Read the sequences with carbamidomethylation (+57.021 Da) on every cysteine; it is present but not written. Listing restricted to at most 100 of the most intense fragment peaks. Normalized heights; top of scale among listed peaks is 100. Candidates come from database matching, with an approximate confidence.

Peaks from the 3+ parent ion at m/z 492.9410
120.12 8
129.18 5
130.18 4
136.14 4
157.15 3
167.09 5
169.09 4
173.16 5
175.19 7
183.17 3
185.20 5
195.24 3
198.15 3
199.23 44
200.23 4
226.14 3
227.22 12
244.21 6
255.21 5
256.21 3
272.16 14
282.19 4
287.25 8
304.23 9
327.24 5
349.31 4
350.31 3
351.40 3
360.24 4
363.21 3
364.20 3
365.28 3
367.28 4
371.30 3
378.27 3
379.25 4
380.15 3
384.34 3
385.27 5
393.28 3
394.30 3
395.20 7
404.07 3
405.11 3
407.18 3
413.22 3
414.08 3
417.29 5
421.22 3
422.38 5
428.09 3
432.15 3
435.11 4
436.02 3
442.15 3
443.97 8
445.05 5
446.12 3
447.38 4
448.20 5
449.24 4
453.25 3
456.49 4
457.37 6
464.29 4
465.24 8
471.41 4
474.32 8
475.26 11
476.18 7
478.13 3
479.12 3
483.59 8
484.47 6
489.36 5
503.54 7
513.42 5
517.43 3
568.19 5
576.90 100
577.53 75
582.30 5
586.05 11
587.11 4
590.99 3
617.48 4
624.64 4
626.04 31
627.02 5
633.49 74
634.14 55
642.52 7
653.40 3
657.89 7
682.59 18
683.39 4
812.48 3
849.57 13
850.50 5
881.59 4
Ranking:
* ILFRPVAS[Phospho]QLPR (prob. 99%)
Error: -0.1 ppm | Explained intensity: 40% | Backbone bonds with an ion: 5 of 11 | Protein match: Prohibitin 1 (PHB1, P35232) | Protein's organism: Homo sapiens | Neutral mass: 1475.801 Da
Fragment annotation:
576.90 y10-H3PO4++
633.49 y11-H3PO4++
199.23 a2+
626.04 y10++
682.59 y11++
272.16 y2+
849.57 y8-H3PO4+
227.22 b2+
465.24 y8-H2O++
120.12 imm. F
175.19 y1+
385.27 y3+
582.30 y5-H3PO4+

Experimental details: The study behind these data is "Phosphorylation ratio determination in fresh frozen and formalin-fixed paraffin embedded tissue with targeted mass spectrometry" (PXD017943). Source organism: Homo sapiens. Experimental condition: material: fresh frozen brain tissue; clinical group: normal brain. MS instrument: Orbitrap Fusion Lumos. Fragments were measured at unit resolution, so match them within 0.5 m/z.